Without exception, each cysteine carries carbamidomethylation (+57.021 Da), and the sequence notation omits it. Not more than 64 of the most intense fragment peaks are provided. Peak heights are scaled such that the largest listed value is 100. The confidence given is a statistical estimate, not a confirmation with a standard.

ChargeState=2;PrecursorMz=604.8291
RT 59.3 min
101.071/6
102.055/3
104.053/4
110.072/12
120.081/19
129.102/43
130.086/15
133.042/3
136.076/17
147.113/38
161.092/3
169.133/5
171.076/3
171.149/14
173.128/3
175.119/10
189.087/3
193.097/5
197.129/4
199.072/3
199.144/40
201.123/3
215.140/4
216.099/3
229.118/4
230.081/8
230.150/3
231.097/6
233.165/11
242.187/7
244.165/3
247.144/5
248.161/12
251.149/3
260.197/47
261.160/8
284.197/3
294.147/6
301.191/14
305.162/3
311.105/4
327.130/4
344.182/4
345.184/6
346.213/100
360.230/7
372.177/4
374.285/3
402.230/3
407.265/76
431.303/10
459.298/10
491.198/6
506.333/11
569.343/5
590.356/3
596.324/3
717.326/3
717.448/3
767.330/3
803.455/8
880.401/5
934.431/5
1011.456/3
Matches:
  ESQFKDIITK [strong]
Mods: none; Molecular formula: C54H89N13O18; Theoretical neutral mass: 1207.6449 Da; Mass error: -1.0 ppm; Intensity explained: 23%; Precursor neutral mass: 1207.644 Da
Matched peaks: 101.071 is Q immonium, 102.055 is a1, 120.081 is F immonium, 129.102 is y1-H2O, 130.086 is y1-NH3, 147.113 is y1, 189.087 is a2, 199.072 is b2-H2O, 230.150 is y2-H2O, 248.161 is y2, 327.130 is b3-H2O, 596.324 is p-NH3++, 717.326 is b6-H2O, 717.448 is y6

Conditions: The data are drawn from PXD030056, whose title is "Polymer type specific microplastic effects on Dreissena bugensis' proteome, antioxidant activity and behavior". The biological source of the sample is Dreissena rostriformis bugensis. The sample: material: digestive gland. Digestion enzyme: trypsin. Note that the instrument was Q Exactive HF-X.